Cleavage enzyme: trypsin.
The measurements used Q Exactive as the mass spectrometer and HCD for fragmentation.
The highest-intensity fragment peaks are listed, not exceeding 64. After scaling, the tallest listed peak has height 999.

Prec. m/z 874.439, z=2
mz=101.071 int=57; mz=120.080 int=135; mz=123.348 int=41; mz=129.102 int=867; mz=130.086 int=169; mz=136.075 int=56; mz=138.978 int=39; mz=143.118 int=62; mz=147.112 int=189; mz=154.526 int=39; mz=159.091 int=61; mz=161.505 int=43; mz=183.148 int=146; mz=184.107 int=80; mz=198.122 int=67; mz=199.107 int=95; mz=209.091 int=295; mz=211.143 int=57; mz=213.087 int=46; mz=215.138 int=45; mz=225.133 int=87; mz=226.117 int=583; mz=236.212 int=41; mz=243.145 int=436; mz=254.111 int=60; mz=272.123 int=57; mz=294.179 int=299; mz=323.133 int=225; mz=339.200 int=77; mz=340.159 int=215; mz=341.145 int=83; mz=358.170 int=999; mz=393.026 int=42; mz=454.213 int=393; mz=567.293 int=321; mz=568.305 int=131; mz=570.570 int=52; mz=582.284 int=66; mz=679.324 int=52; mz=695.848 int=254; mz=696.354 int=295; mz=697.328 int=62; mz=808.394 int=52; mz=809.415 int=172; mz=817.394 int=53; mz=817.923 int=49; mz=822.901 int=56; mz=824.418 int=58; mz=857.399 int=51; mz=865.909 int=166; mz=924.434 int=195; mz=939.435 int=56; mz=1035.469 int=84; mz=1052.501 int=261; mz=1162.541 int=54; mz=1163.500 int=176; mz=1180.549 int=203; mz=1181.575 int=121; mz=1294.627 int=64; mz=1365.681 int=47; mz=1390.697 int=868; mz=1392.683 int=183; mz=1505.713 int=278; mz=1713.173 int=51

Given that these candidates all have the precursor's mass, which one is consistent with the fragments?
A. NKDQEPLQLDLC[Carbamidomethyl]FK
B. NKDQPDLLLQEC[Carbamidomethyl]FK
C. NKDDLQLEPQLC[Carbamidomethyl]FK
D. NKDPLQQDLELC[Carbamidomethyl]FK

Answer D: NKDPLQQDLELC[Carbamidomethyl]FK. Matched fragment ions of the b and y series: 10 for A, 8 for B, 10 for C and 18 for D.

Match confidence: high
Interpreted peaks: y1 147.112 | y2 294.179 | y3 454.213 | y4 567.293 | y6 809.415 | y7 924.434 | y8 1052.501 | y9 1180.549 | y11 1390.697 | y11^2+ 695.848 | y12 1505.713 | b2 243.145 | b3 358.170 | b5 568.305 | b6 696.354 | b7 824.418 | b8 939.435 | b10 1181.575 | y1-18 129.102 | y1-17 130.086 | y8-17 1035.469 | y9-18 1162.541 | y13-18^2+ 808.394 | b2-18 225.133 | b2-17 226.117 | b3-18 340.159 | b3-17 341.145 | b6-17 679.324 | b10-18^2+ 582.284 | p-17^2+ 865.909 | int PL-28 183.148 | int PL 211.143 | int DP 213.087 | int PLQ 339.200 | immonium Q 101.071 | immonium F 120.080